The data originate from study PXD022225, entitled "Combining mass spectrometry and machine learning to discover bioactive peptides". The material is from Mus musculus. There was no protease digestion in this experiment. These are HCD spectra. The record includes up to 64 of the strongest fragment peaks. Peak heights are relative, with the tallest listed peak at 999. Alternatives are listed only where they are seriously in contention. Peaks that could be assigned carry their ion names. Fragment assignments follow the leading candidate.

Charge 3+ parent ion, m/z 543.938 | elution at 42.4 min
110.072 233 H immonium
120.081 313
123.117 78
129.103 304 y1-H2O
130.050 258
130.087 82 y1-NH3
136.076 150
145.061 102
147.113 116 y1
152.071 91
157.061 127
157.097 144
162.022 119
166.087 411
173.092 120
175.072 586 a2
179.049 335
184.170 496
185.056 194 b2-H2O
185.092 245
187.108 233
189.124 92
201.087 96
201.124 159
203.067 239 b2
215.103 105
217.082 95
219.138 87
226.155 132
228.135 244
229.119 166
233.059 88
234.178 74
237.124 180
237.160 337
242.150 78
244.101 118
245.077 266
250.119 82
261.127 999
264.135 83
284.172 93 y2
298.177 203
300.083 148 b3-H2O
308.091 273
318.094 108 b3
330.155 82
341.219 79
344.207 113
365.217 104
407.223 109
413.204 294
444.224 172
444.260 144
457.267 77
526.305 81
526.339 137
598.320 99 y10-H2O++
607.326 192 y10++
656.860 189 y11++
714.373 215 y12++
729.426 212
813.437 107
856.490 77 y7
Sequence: DSDVEDLTKETLHK, probability 90%
Share of listed intensity explained: 24%; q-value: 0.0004; Taxon: Mus musculus; Observed mass: 1628.792 Da